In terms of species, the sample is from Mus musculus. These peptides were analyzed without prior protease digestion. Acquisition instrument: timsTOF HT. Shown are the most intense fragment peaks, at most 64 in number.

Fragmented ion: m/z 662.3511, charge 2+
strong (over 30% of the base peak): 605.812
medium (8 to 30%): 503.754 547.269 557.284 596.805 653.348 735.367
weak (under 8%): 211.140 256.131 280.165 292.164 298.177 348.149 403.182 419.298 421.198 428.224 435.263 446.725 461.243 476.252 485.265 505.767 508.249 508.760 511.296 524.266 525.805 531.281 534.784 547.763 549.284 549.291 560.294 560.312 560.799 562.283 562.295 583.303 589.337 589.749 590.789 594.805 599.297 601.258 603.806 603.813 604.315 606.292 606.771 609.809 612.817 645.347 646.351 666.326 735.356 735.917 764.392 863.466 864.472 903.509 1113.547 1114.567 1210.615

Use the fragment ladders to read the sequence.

Precursor: m/z 662.3511; charge: 2+; neutral mass: 1322.688 Da.

y series, read from the C-terminus, beginning at water plus a proton (19.018):
y(n) 421.198: +402.180 = a gap, not read here
y(n) 549.291: +128.093 = K
y(n) 735.367: +186.076 = W
y(n) 863.466: +128.099 = K
y(n) 1113.547: +250.081 = a gap consistent with C + F, or S + Y
y(n) 1210.615: +97.068 = P
Delta mass, final y ion to intact peptide (MH+): 113.08 = L/I

b series | from N-terminus | start H+ (1.007):
b(n) 298.177: +297.170 = a gap, not read here
b(n) 461.243: +163.066 = Y
b(n) 589.337: +128.094 = K
b(n) 903.509: +314.172 = a gap consistent with K + W
From the last b ion up to MH+ less water: 402.18 = a gap, not read here

From b 298.177, y 1113.547 and the neutral mass: 87.02 = S

These steps get as far as LPSYKWK[402.180 Da], leaving the gaps open. Leu and Ile weigh the same, so both are written L.

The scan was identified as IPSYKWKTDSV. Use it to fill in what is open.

402.180 = TDSV (calculated 402.175)
Calculated mass 1322.687 Da; observed 1322.688 Da.

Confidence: 0.99
Peak labels: 280.165 [b3-H2O], 298.177 [b3], 403.182 [y4-H2O], 421.198 [y4], 461.243 [b4], 476.252 [int(PSYK)], 531.281 [y5-H2O], 549.291 [y5], 557.284 [y9^2+], 560.294 [b9^2+], 589.337 [b5], 594.805 [b10-H2O^2+], 596.805 [y10-H2O^2+], 603.813 [b10^2+], 604.315 [b10^2+ iso1], 605.812 [y10^2+], 653.348 [parent-H2O^2+], 735.367 [y6], 863.466 [y7], 903.509 [b7], 1113.547 [y9], 1210.615 [y10]